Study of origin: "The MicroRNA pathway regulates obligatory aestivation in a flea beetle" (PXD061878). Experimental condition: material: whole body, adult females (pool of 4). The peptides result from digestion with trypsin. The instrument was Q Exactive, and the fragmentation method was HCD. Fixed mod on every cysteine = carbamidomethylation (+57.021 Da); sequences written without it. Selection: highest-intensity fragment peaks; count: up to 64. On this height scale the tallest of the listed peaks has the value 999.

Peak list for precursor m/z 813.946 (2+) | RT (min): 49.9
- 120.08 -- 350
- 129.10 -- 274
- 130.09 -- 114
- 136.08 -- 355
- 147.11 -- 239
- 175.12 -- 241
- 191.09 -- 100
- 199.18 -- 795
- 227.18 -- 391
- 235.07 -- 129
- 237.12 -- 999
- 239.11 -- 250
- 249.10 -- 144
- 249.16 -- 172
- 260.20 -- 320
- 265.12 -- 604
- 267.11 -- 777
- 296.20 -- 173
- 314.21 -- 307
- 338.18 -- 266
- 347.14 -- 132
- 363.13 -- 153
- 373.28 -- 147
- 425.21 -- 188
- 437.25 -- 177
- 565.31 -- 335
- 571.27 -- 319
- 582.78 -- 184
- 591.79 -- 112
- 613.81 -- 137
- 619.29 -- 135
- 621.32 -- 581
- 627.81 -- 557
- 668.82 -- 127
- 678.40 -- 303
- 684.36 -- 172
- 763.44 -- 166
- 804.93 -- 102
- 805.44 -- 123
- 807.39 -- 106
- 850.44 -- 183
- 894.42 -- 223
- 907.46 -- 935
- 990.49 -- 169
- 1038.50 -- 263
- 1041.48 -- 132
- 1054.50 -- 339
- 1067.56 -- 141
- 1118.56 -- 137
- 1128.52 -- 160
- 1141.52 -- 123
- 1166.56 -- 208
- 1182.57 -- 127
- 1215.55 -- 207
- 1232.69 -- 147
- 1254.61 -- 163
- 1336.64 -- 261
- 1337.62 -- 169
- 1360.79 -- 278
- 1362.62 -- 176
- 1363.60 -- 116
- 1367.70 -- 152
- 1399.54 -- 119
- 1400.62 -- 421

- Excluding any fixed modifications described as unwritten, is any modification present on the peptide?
  No.

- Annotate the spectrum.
  147.11 (y1), 260.20 (y2), 373.28 (y3), 1232.69 (y10), 1360.79 (y11), 267.11 (b2), 1141.52 (b9), 571.27 (b9(2+)), 1254.61 (b10), 627.81 (b10(2+)), 1367.70 (b11), 684.36 (b11(2+)), 129.10 (y1-18), 130.09 (y1-17), 249.10 (b2-18), 619.29 (b10-17(2+)), 239.11 (a2), 804.93 (precursor-18(2+)), 805.44 (precursor-17(2+)), 120.08 (imm. F)

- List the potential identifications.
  {"HEKNENFLELLIK": "high"}

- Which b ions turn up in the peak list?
  b2, b9, b10 and b11.